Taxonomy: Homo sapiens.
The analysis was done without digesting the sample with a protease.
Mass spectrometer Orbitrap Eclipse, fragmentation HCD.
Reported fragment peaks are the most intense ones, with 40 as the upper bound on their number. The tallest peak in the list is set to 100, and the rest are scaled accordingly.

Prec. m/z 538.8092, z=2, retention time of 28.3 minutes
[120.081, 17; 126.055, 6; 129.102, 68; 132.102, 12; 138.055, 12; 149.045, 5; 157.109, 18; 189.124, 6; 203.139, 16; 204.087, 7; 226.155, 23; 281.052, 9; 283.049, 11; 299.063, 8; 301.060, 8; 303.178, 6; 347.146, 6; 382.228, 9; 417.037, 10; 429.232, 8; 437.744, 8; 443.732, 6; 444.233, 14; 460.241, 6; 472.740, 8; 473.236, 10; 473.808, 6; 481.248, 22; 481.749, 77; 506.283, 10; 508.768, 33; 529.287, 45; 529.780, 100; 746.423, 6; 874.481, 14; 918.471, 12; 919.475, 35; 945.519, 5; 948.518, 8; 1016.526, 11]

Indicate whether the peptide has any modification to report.
No, nothing to report.

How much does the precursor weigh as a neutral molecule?
1075.604 Da = 2 × (m/z − 1.00728).

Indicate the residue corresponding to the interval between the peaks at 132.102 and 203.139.
They sit 71.037 apart, and that matches alanine (A) (residue mass 71.037).

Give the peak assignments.
* 120.081 = F immonium
* 132.102 = y1
* 203.139 = y2
* 226.155 = b2
* 429.232 = b8-NH3^2
* 437.744 = b8^2
* 746.423 = b7
* 874.481 = b8
* 945.519 = b9
* 948.518 = y9

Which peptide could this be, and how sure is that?
KPKSGTFQAL (0.99)

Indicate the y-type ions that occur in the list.
y1, y2 and y9.

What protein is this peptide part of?
Rab effector MyRIP (MYRIP, Q8NFW9), residues 371 to 380.